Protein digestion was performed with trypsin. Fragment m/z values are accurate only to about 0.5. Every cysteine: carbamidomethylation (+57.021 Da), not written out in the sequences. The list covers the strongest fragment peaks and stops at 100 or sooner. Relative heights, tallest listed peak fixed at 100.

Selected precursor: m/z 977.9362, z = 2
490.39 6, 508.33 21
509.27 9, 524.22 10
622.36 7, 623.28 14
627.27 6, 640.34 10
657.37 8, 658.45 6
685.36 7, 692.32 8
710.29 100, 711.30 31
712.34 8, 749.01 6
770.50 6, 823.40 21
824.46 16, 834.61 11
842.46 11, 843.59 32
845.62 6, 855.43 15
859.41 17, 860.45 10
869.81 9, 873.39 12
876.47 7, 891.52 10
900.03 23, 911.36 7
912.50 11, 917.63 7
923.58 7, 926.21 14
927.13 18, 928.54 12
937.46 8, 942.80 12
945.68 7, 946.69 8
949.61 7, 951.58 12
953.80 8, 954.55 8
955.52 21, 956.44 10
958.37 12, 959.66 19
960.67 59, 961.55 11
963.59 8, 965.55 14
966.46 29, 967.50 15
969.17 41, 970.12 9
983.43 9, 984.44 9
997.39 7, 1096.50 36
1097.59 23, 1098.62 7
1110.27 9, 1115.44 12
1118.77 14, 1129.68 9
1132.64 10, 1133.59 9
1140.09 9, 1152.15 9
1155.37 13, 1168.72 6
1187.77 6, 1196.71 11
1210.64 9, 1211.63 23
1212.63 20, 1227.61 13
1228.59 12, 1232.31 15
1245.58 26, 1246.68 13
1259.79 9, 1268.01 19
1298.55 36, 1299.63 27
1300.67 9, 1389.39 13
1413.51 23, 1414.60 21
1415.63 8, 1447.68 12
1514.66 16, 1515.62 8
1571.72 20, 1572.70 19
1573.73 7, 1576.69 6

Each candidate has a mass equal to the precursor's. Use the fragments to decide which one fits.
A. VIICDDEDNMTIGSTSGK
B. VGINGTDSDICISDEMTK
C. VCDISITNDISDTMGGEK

Choose B, VGINGTDSDICISDEMTK. The b and y ion matches total 4 for A, 20 for B and 5 for C.

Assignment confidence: 99%
Labelled peaks:
mz,ion
490.39,y4-H2O
508.33,y4
509.27,y4 iso1
524.22,b6-H2O
623.28,y5
640.34,b7-NH3
657.37,b7
692.32,y6-H2O
710.29,y6
711.30,y6 iso1
749.01,y13-H2O++
823.40,y7
843.59,y15++
859.41,b9
860.45,b9 iso1
900.03,y16++
928.54,y17++
954.55,b10-H2O
969.17,precursor-H2O++
983.43,y8
1096.50,y9
1097.59,y9 iso1
1115.44,b11-NH3
1132.64,b11
1211.63,y10
1212.63,y10 iso1
1227.61,b12-H2O
1245.58,b12
1246.68,b12 iso1
1298.55,y11
1299.63,y11 iso1
1413.51,y12
1414.60,y12 iso1
1447.68,b14
1514.66,y13
1515.62,y13 iso1
1571.72,y14
1572.70,y14 iso1
1576.69,b15